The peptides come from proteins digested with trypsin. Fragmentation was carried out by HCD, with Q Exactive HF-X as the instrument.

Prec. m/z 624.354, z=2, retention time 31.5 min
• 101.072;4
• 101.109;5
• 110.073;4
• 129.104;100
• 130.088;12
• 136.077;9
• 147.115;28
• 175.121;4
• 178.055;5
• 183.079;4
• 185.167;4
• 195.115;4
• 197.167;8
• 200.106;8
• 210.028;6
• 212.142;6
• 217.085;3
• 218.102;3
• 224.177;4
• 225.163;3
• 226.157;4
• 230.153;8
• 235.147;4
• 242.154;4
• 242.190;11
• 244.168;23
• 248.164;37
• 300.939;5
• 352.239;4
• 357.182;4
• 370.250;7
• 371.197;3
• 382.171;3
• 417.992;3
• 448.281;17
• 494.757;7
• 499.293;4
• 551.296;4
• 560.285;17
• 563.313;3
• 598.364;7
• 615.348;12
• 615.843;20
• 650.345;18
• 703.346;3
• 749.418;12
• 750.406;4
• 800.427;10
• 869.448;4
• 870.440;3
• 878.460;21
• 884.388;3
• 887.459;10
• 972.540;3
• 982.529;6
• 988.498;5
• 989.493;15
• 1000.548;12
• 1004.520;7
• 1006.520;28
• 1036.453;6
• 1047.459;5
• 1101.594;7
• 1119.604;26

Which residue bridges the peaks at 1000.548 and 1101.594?
The gap equals 101.046 and corresponds to threonine (T), which has a residue mass of 101.048.

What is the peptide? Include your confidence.
KLQEVSDSITK (confidence 99%)

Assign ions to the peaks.
129.104 -> y_1-H2O, 248.164 -> y_2, 1006.520 -> y_9, 147.115 -> y_1, 1119.604 -> y_10, 878.460 -> y_8, 615.843 -> prec-NH3++, 650.345 -> y_6, 448.281 -> y_4, 989.493 -> y_9-NH3, 749.418 -> y_7, 1000.548 -> b_9, 615.348 -> prec-H2O++, 130.088 -> y_1-NH3, 242.190 -> b_2, 887.459 -> b_8, 800.427 -> b_7, 230.153 -> y_2-H2O, 1101.594 -> b_10, 494.757 -> y_9-H2O++, 598.364 -> b_5, 370.250 -> b_3, 982.529 -> b_9-H2O, 101.109 -> a_1, 551.296 -> b_10++, 224.177 -> b_2-H2O, 242.154 -> LQ internal, 869.448 -> b_8-H2O, 352.239 -> b_3-H2O, 357.182 -> QEV internal, 499.293 -> b_4, 101.072 -> imm(Q), 225.163 -> b_2-NH3, 563.313 -> y_5, 371.197 -> LQE internal, 870.440 -> b_8-NH3

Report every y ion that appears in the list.
y1, y2, y4, y5, y6, y7, y8, y9 and y10.

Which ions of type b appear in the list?
b2, b3, b4, b5, b7, b8, b9 and b10.